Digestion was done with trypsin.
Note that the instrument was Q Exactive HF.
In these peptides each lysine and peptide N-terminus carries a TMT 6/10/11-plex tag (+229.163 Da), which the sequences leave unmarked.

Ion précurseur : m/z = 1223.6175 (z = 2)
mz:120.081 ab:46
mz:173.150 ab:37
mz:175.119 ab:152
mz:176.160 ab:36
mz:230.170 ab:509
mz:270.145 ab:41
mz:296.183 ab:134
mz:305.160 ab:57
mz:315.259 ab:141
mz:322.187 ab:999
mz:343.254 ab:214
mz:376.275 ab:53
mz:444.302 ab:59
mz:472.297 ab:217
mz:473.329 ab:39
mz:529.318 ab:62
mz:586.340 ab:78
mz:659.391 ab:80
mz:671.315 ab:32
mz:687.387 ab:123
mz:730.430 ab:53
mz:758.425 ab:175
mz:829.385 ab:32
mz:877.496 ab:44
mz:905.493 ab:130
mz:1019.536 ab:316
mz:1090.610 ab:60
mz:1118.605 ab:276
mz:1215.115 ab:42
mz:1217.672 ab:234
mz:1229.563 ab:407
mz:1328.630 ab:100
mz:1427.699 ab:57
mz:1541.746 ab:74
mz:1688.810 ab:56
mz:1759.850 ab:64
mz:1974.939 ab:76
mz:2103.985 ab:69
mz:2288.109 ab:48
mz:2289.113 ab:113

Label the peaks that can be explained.
175.119 y1 | 322.187 y2 | 671.315 y5 | 829.385 y7 | 1229.563 y11 | 1328.630 y12 | 1427.699 y13 | 1541.746 y14 | 1688.810 y15 | 1759.850 y16 | 1974.939 y19 | 2103.985 y20 | 343.254 b1 | 472.297 b2 | 529.318 b3 | 586.340 b4 | 687.387 b5 | 758.425 b6 | 905.493 b7 | 1019.536 b8 | 1118.605 b9 | 1217.672 b10 | 305.160 y2-NH3 | 315.259 a1 | 444.302 a2 | 659.391 a5 | 730.430 a6 | 877.496 a7 | 1090.610 a9 | 1215.115 p-NH3++ | 270.145 PAT internal | 120.081 immonium F | 230.170 intact tag

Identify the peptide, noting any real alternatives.
LEGGTAFNVVPATMSASFDFR, probability 99%

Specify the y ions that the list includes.
y1, y2, y5, y7, y11, y12, y13, y14, y15, y16, y19 and y20.

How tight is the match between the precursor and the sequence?
Error in ppm: +0.1 (calculated m/z 1223.6173).

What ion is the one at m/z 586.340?
The m/z 586.340 peak is b4, meaning the first 4 residues (LEGG), charge 1+.

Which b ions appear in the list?
b1, b2, b3, b4, b5, b6, b7, b8, b9 and b10.